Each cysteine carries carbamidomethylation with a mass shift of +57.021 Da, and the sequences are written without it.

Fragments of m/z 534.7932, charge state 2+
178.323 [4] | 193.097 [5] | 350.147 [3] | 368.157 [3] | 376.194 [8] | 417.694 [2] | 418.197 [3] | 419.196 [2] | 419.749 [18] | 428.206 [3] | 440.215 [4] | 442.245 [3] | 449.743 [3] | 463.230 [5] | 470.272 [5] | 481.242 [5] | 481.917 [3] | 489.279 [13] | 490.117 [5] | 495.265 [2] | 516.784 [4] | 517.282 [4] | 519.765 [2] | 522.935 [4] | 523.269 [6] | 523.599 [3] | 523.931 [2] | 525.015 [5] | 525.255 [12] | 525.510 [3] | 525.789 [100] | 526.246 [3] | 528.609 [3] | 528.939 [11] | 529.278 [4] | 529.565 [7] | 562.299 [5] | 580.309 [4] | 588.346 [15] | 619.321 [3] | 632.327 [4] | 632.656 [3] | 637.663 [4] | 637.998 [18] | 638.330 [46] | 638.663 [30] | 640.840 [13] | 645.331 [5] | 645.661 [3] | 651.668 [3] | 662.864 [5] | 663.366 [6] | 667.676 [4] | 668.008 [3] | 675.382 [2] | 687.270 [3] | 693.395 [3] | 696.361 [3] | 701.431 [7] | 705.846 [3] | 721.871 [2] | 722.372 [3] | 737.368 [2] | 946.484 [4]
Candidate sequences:
1. ETHLVISNR, secure
Modified residues: none
Formula: C45H77N15O15
Mass error: -0.5 ppm
Matched intensity: 41%
Bonds covered: 6 of 8
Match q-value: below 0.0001
Fragment matches:
* 525.789 = p-H2O^2
* 419.749 = y(7)^2
* 588.346 = y(5)
* 489.279 = y(4)
* 376.194 = y(3)
* 701.431 = y(6)
* 481.242 = b(4)
* 470.272 = y(8)^2
* 463.230 = b(4)-H2O
* 562.299 = b(5)-H2O
* 580.309 = b(5)
* 368.157 = b(3)
* 350.147 = b(3)-H2O
* 693.395 = b(6)
* 675.382 = b(6)-H2O

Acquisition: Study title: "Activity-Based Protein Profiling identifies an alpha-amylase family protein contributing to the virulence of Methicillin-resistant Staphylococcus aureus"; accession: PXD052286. Sample origin: Staphylococcus aureus. Sample details: strain: USA300 JE2; material: cells; medium: tryptic soy agar with 100 mM MgCl2; time: 24 h growth; extract: streptavidin enrichment of probe-labelled proteins. The sample was digested using trypsin. MS2 spectra: CID, acquired on LTQ Orbitrap.